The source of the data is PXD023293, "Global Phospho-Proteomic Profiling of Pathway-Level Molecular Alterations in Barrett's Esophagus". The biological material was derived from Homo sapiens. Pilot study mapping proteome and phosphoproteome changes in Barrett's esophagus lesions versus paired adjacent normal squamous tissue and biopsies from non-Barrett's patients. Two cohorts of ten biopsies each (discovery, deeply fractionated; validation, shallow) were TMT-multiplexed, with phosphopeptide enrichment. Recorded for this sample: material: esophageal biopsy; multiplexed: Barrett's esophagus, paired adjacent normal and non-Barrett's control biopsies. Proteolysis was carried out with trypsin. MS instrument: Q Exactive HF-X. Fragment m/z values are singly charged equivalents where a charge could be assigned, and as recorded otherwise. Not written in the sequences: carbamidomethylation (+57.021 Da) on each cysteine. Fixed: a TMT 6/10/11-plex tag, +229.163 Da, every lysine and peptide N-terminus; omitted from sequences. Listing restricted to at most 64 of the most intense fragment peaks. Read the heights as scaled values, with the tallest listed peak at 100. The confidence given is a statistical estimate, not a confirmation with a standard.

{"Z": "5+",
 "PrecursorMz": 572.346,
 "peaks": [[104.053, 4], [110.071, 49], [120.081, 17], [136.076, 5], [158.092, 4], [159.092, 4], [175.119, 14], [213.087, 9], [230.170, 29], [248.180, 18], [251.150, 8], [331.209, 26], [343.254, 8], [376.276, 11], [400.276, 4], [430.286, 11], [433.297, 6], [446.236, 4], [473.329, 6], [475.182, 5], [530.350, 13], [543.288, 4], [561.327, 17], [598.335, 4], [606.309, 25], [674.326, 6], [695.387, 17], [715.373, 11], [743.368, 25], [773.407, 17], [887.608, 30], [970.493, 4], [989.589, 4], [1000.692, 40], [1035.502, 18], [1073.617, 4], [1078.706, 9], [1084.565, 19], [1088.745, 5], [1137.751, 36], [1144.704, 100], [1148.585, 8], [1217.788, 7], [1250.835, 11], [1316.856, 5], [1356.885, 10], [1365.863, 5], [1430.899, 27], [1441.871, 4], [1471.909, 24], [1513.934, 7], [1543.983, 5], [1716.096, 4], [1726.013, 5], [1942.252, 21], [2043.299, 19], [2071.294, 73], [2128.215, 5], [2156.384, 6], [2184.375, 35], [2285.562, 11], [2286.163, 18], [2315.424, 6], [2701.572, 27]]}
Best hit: KKPSLDDLKELMPDVGR (confidence 0.99)
Theoretical neutral mass: 2856.6918 Da
Backbone bonds with an ion: 9 of 16
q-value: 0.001
Source protein: Probable E3 ubiquitin-protein ligase HERC4 (HERC4, Q5GLZ8)
Protein's organism: Homo sapiens
Order not fixed by the main ion series: K1-D6, L8-K9, V15-G16
Peak annotations:
y(1) +R	175.119
y(3) +VG	331.209
y(4) +D	446.236
y(5) +P	543.288
y(6) +M	674.326
b(6)	1356.885
b(7) +D	1471.909
b(9) +LK	1942.252
b(10) +E	2071.294
b(11) +L	2184.375
b(12) +M	2315.424
y(1)-NH3	158.092
a(10)	2043.299
a(11)	2156.384
imm M	104.053
cleaved tag	230.170